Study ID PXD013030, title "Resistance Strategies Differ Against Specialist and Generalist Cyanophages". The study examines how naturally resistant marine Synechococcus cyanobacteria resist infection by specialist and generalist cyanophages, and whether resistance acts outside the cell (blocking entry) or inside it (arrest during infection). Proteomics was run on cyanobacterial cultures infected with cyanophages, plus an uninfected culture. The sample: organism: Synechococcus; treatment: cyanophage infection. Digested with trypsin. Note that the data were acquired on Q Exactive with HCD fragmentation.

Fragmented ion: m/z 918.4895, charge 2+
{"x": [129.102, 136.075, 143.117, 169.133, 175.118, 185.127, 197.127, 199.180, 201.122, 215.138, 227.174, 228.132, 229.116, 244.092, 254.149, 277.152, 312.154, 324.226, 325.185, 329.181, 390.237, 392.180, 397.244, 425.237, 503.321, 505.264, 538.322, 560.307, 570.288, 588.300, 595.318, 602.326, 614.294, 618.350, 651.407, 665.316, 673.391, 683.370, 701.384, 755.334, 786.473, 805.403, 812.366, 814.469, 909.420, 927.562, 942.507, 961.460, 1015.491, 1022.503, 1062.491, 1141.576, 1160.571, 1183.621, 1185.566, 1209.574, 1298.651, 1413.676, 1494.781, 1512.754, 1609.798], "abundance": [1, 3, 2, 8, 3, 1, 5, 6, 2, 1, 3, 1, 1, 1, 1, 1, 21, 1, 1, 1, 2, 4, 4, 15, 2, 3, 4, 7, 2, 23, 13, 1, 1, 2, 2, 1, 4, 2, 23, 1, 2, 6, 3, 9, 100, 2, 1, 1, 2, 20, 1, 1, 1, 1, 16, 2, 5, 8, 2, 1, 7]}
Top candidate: LIPVDLYLPGC[Carbamidomethyl]PPRPE
Confidence: 0.99
Theoretical neutral mass: 1834.9651 Da; Mass error: -0.4 ppm; Share of listed intensity explained: 85%; Bonds covered: 9 of 15; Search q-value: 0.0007; Peptide ends: one end was not made by the enzyme; Order not fixed by the main ion series: G10-C11, P12-E16
Assigned peaks: 136.08 [imm Y], 169.13 [internal PV-CO], 197.13 [internal PV], 199.18 [a2], 201.12 [internal DL-CO], 227.17 [b2], 229.12 [internal DL], 277.15 [internal LY], 312.15 [internal PVD], 324.23 [b3], 390.24 [internal LYL], 392.18 [internal DLY], 425.24 [internal IPVD], 505.26 [internal DLYL], 538.32 [b5], 588.30 [internal PVDLY], 595.32 [y5], 651.41 [b6], 665.32 [internal PGC[Carbamidomethyl]PPR], 701.38 [internal PVDLYL], 786.47 [a7], 805.40 [y14++], 812.37 [y7], 814.47 [b7], 909.42 [y8], 1022.50 [y9], 1185.57 [y10], 1298.65 [y11], 1413.68 [y12], 1512.75 [y13], 1609.80 [y14]